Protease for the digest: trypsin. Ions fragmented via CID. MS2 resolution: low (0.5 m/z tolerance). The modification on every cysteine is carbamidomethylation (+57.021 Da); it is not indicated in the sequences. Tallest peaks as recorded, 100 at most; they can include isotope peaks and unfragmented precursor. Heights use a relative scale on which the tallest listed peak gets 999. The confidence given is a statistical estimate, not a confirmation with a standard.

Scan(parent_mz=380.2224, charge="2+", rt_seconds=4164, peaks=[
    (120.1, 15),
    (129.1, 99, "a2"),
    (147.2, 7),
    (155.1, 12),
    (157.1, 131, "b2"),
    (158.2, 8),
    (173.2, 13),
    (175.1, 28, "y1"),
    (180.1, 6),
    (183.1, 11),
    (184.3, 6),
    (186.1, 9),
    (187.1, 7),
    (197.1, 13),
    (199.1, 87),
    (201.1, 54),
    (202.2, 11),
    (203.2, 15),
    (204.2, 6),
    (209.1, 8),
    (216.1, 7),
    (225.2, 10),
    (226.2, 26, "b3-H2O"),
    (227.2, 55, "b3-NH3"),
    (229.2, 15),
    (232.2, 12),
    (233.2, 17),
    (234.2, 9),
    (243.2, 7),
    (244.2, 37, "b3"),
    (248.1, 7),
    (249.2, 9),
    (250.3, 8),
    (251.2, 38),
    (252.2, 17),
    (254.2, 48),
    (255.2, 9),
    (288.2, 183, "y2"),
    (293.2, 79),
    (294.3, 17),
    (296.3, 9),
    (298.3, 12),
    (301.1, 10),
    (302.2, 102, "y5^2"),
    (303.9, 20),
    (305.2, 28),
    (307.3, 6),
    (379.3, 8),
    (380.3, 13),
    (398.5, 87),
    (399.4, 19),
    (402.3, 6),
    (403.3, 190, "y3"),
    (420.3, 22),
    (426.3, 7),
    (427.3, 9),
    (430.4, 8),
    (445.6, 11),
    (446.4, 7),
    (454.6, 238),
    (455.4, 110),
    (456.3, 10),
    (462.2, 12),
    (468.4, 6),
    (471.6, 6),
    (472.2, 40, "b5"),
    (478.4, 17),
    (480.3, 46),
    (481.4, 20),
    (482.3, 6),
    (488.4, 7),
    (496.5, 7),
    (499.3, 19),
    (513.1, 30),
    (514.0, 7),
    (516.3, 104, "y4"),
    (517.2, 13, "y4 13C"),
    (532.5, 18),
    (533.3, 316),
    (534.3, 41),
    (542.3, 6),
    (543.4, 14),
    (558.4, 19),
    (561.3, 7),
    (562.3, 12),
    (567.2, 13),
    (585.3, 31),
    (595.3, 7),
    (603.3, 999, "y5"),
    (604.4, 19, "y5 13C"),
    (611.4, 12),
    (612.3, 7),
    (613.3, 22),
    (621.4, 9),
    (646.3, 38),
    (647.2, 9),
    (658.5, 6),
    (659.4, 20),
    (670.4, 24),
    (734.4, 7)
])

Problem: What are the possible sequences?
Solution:
  GVSLDIR [0.98]

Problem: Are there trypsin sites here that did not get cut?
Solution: There are none.

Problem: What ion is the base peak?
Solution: m/z 603.3 = y5; the last 5 residues (SLDIR), charge 1+.

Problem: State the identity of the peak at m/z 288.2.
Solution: Peak at m/z 288.2, assigned y2: the last 2 residues (IR), charge 1+.